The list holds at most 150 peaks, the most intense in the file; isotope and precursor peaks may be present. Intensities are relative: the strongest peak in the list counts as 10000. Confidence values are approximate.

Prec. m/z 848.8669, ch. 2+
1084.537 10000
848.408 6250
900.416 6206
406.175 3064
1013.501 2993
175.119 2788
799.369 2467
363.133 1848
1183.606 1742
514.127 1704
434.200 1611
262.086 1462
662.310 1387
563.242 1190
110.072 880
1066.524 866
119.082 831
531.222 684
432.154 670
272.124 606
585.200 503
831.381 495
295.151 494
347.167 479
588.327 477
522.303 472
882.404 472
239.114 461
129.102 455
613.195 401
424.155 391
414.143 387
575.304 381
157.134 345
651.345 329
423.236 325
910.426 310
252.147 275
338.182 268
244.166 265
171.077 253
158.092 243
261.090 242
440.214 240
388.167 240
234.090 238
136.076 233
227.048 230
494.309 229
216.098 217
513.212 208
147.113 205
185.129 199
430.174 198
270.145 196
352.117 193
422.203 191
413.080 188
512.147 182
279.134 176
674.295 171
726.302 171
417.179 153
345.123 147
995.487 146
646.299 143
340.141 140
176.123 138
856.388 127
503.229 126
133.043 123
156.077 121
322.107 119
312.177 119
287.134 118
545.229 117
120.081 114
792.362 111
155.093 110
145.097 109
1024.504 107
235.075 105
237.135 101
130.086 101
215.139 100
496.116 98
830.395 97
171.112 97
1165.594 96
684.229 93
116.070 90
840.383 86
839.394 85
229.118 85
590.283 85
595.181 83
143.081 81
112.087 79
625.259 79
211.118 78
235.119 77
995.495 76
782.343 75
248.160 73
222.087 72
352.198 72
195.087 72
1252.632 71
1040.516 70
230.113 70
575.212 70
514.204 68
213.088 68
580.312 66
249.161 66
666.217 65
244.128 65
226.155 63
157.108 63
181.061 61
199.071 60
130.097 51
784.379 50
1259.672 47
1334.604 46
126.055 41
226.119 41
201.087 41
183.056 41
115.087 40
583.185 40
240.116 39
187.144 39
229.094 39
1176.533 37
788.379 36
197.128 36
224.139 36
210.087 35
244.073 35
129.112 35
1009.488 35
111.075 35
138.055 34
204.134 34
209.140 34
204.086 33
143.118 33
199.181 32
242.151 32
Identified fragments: 175.119 -> y1 +R | 347.167 -> y3 +GD | 434.200 -> y4 +S | 563.242 -> y5 +E | 662.310 -> y6 +V | 799.369 -> y7 +H | 900.416 -> y8 +T | 1013.501 -> y9 +I | 1084.537 -> y10 +A | 1183.606 -> y11 +V | 1334.604 -> y12 +C(triox) | 262.086 -> b2 +TC(cam) | 363.133 -> b3 +T | 514.127 -> b4 +C(triox) | 613.195 -> b5 +V | 684.229 -> b6 +A | 157.108 -> y1-H2O | 158.092 -> y1-NH3 | 545.229 -> y5-H2O | 782.343 -> y7-NH3 | 882.404 -> y8-H2O | 995.487 -> y9-H2O | 1066.524 -> y10-H2O | 1165.594 -> y11-H2O | 244.073 -> b2-H2O | 345.123 -> b3-H2O | 496.116 -> b4-H2O | 595.181 -> b5-H2O | 666.217 -> b6-H2O | 234.090 -> a2 | 585.200 -> a5 | 143.118 -> int. VA-CO | 157.134 -> int. AI-CO | 171.112 -> int. VA | 185.129 -> int. AI | 187.144 -> int. IT-CO | 197.128 -> int. IT-H2O | 209.140 -> int. HV-CO | 211.118 -> int. TH-CO | 215.139 -> int. IT | 229.118 -> int. VE | 237.135 -> int. HV | 239.114 -> int. TH | 322.107 -> int. C(triox)VA | 338.182 -> int. THV | 352.117 -> int. TC(triox)V | 352.198 -> int. ITH | 413.080 -> int. C(cam)TC(triox) | 423.236 -> int. AITH | 512.147 -> int. C(cam)TC(triox)V | 110.072 -> imm H | 112.087 -> imm R-NH3 | 129.112 -> imm R | 133.043 -> imm C(cam) | 111.075 -> imm H isotope | 176.123 -> y1 isotope | 240.116 -> int. TH isotope
Candidates, best first:
1. TC(cam)TC(triox)VAITHVESGDR, 90%
Mods: carbamidomethylation on C2 and trioxidation on C4; Monoisotopic mass: 1695.7192 Da; Precursor error: +0.0 ppm; Explained intensity: 64%; Bond coverage: 12 of 14; Measured neutral mass: 1695.719 Da

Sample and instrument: Organisms in this study: Spodoptera frugiperda and Trichoplusia ni. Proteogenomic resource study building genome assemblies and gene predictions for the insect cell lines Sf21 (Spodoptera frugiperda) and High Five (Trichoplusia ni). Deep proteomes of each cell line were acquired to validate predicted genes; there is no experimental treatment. The protein sample was treated with trypsin for digestion. Processing: isotope clusters collapsed and converted to charge 1; other peaks left as measured.